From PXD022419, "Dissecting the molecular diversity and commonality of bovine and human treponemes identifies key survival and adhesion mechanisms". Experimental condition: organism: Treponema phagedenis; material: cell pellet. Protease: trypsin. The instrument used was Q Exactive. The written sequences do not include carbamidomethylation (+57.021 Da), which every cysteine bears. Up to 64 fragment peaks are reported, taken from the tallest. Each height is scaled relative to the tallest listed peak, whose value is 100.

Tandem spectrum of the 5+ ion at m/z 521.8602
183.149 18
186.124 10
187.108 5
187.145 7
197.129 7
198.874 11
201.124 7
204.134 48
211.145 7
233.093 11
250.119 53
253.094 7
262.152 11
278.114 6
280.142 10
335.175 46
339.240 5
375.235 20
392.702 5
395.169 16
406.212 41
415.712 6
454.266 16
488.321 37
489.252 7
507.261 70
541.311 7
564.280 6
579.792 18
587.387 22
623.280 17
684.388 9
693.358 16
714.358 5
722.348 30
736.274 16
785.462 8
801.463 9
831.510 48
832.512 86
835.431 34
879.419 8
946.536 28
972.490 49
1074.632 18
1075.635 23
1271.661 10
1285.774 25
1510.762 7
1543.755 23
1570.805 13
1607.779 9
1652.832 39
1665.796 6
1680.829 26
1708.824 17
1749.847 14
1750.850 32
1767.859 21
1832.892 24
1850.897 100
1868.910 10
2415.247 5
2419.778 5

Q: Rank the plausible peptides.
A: AAHDIDVIHWLANSHSTMVTAMGK (0.99)

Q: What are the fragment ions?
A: 186.124 [y2-H2O], 187.108 [y2-NH3], 201.124 [int VT], 204.134 [y2], 253.094 [int HD], 280.142 [b3], 335.175 [y3], 395.169 [b4], 406.212 [y4], 489.252 [y5-H2O], 507.261 [y5], 579.792 [b10++], 623.280 [b6], 722.348 [b7], 835.431 [b8], 972.490 [b9], 1271.661 [b11], 1543.755 [b14], 1652.832 [a15], 1680.829 [b15], 1749.847 [b16-H2O], 1767.859 [b16], 1850.897 [b17-H2O], 1868.910 [b17]
Looks chimeric with: NYPLKDPFVLLSR/3 at m/z 521.30, with 262.152 [y2], 278.114 [b2], 375.235 [y3], 488.321 [y4], 587.387 [y5], 831.510 [y7], 946.536 [y8], 1074.632 [y9]